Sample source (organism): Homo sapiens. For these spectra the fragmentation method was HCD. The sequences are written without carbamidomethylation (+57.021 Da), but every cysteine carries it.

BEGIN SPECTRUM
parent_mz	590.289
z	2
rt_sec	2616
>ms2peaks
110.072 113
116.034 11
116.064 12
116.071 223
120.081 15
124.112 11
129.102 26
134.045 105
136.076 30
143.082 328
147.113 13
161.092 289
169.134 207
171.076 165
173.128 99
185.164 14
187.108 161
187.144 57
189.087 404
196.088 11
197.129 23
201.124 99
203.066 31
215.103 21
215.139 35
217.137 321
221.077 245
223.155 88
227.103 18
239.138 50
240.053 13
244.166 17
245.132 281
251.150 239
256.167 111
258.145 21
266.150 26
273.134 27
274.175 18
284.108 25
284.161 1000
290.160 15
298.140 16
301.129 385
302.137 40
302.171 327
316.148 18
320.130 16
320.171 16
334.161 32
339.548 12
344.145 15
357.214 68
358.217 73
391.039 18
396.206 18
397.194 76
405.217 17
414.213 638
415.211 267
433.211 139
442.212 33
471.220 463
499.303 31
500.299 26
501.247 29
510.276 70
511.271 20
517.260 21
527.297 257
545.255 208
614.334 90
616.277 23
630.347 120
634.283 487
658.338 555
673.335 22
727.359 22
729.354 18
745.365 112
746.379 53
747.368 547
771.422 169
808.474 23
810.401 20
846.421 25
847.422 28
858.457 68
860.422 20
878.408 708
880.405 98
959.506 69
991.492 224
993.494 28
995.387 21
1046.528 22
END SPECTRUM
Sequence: STIMLYHISD, almost certain, 99%
Cleavages seen: 8 of 9 | Stretches of unproven order: S1-T2
Fragment matches: 134.045 [y1], 221.077 [y2], 334.161 [y3], 471.220 [y4], 634.283 [y5], 747.368 [y6], 878.408 [y7], 991.492 [y8], 189.087 [b2], 302.171 [b3], 433.211 [b4], 846.421 [b7], 959.506 [b8], 1046.528 [b9], 116.034 [y1-H2O], 203.066 [y2-H2O], 316.148 [y3-H2O], 616.277 [y5-H2O], 729.354 [y6-H2O], 171.076 [b2-H2O], 284.161 [b3-H2O], 161.092 [a2], 274.175 [a3], 405.217 [a4], 173.128 [int IS-CO], 187.144 [int TI-CO], 197.129 [int TI-H2O], 201.124 [int IS], 215.139 [int TI], 217.137 [int IM-CO], 223.155 [int HI-CO], 245.132 [int IM], 251.150 [int HI], 273.134 [int YH-CO], 301.129 [int YH], 358.217 [int IML], 414.213 [int LYH], 501.247 [int YHIS], 527.297 [int LYHI], 545.255 [int MLYH], 110.072 [immonium H], 136.076 [immonium Y]